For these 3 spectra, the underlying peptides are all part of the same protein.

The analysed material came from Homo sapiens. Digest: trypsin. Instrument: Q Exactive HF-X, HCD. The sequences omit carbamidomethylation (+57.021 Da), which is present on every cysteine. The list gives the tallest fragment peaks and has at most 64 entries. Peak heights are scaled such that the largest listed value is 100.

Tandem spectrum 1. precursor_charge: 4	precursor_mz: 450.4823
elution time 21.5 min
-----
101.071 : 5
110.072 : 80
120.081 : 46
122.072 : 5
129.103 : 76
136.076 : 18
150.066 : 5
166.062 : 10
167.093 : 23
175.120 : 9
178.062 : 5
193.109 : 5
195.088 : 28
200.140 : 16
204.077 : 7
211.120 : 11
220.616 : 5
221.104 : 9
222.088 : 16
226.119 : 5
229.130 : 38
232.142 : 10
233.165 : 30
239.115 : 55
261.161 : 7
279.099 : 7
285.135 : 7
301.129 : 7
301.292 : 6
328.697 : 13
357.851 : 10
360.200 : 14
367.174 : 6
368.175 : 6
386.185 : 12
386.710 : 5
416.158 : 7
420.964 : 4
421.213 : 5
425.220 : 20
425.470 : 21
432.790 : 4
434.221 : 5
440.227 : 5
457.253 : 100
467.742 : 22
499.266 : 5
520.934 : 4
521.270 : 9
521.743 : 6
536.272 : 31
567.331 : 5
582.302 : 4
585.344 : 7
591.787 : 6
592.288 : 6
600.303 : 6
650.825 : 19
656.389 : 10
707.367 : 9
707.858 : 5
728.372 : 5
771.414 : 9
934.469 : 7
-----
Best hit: THFLTQHYDAKPQGR (99%)
Assignments: 101.071 [Imm-Q] | 110.072 [Imm-H] | 120.081 [Imm-F] | 136.076 [Imm-Y] | 175.120 [y1] | 200.140 [AK internal] | 211.120 [a2] | 220.616 [y4-NH3(2+)] | 221.104 [b2-H2O] | 226.119 [PQ internal] | 229.130 [y4(2+)] | 232.142 [y2] | 233.165 [FL-CO internal] | 239.115 [b2] | 261.161 [FL internal] | 279.099 [YD internal] | 285.135 [HF internal] | 301.129 [HY internal] | 328.697 [y6(2+)] | 357.851 [y9(3+)] | 360.200 [y3] | 367.174 [TQH internal] | 368.175 [b3-H2O] | 386.185 [b3] | 416.158 [HYD internal] | 425.220 [y14(4+)] | 425.470 [y14(4+) isotope] | 434.221 [y11(3+)] | 440.227 [y4-NH3] | 457.253 [y4] | 467.742 [y8(2+)] | 499.266 [b4] | 520.934 [y13(3+)] | 536.272 [y9(2+)] | 582.302 [b5-H2O] | 585.344 [y5] | 591.787 [y10-NH3(2+)] | 592.288 [y10-NH3(2+) isotope] | 600.303 [p(3+)] | 650.825 [y11(2+)] | 656.389 [y6] | 707.367 [y12(2+)] | 728.372 [b6] | 771.414 [y7] | 934.469 [y8]

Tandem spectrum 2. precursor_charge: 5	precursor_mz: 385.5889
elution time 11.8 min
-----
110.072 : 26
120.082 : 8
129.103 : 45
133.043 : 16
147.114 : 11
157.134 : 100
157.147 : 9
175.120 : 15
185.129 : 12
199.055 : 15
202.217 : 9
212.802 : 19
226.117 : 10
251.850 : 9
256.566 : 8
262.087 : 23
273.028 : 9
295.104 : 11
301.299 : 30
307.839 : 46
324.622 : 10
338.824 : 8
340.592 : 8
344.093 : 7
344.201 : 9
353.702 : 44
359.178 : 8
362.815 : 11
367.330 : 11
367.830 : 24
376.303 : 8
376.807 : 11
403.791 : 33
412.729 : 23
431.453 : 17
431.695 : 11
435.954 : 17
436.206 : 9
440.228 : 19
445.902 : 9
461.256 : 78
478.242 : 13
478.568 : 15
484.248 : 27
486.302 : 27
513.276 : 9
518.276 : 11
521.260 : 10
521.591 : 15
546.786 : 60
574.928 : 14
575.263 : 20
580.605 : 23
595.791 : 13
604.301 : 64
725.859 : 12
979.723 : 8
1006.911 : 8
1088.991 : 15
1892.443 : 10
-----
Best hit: AICEN[Deamidated]KN[Deamidated]GNPHRENLR (95%)
Assignments: 110.072 [Imm-H] | 133.043 [Imm-C(cam)] | 157.134 [a2] | 175.120 [y1] | 185.129 [b2] | 307.839 [y7(3+)] | 344.201 [y5(2+)] | 412.729 [y6(2+)] | 445.902 [y11(3+)] | 461.256 [y7(2+)] | 484.248 [y12(3+)] | 513.276 [y4-H2O] | 518.276 [y8(2+)] | 546.786 [y9(2+)] | 580.605 [y14(3+)] | 595.791 [y10-NH3(2+)] | 604.301 [y10(2+)] | 725.859 [y12(2+)]

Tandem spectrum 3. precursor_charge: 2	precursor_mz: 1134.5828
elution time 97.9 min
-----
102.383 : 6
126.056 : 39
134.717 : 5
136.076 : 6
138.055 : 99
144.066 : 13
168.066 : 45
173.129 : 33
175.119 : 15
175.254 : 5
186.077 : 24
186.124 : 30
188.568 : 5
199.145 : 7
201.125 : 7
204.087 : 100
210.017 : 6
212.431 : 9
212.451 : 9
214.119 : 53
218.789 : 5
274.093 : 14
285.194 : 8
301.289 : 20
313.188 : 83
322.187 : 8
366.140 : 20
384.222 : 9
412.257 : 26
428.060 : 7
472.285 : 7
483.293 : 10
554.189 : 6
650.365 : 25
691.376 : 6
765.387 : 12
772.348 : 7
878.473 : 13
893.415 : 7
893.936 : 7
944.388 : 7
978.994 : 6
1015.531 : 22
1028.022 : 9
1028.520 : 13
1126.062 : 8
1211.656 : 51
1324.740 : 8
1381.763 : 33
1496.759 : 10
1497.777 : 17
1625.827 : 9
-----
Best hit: NVVVACEN[Deamidated]GLPVHLDQSIFR (98%)
Assignments: 173.129 [SI-CO internal] | 175.119 [y1] | 186.124 [a2] | 199.145 [VV internal] | 201.125 [SI internal] | 214.119 [b2] | 285.194 [a3] | 313.188 [b3] | 322.187 [y2] | 412.257 [b4] | 483.293 [b5] | 650.365 [y5] | 691.376 [y12(2+)] | 765.387 [y6] | 878.473 [y7] | 1015.531 [y8] | 1028.022 [y18(2+)] | 1028.520 [y18(2+) isotope] | 1126.062 [p-NH3(2+)] | 1211.656 [y10] | 1324.740 [y11] | 1381.763 [y12] | 1625.827 [y14]

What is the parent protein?
Angiogenin (ANG, P03950).

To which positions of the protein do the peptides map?
THFLTQHYDAKPQGR (31-45), AICENKNGNPHRENLR (79-94), NVVVACENGLPVHLDQSIFR (126-145).

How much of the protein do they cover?
The peptides cover 51 of the 147 residues, i.e. 35%.